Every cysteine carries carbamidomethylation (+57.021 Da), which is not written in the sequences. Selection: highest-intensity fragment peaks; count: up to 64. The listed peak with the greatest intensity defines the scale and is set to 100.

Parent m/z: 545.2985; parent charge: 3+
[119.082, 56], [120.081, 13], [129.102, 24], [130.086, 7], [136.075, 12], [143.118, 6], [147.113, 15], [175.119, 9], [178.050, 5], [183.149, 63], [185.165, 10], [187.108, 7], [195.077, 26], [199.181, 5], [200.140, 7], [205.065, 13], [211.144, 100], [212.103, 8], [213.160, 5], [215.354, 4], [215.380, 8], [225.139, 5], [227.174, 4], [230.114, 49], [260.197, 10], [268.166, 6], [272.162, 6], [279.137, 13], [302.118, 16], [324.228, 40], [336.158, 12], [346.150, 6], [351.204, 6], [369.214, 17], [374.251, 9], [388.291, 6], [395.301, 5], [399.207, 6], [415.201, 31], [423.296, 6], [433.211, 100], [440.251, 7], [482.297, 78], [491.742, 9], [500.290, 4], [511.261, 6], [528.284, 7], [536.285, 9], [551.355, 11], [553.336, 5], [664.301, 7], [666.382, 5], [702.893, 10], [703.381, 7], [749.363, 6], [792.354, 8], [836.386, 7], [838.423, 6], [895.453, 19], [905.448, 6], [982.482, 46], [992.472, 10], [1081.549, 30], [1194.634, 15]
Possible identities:
1. TQPLIVSGGDDYKIK | 99%
PTMs: none | Chemical formula: C73H120N18O24 | Mass error: +0.8 ppm | Explained intensity: 32% | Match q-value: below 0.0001 | Organism: Ectocarpus siliculosus | Measured neutral mass: 1632.874 Da | Residues the ladder does not order: T1-Q2, P3-L4, G9-D10
Annotated peaks: {"129.10": "y1-18", "130.09": "y1-17", "136.08": "immonium Y", "147.11": "y1", "212.10": "b2-18", "230.11": "b2", "260.20": "y2", "324.23": "PLI internal", "388.29": "y3", "423.30": "PLIV internal", "440.25": "b4", "491.74": "y9^2", "551.36": "y4", "553.34": "b5", "666.38": "y5", "702.89": "y13^2", "838.42": "y7", "895.45": "y8", "982.48": "y9", "1081.55": "y10", "1194.63": "y11"}

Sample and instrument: Sample from Ectocarpus siliculosus. Recorded for this sample: strain: Ec32; material: histones from isolated nuclei; extract: acid-extracted histones, SDS-PAGE gel band, protease digest. Peptides were produced with trypsin as the protease. How were the spectra acquired? On Q Exactive HF-X, using HCD.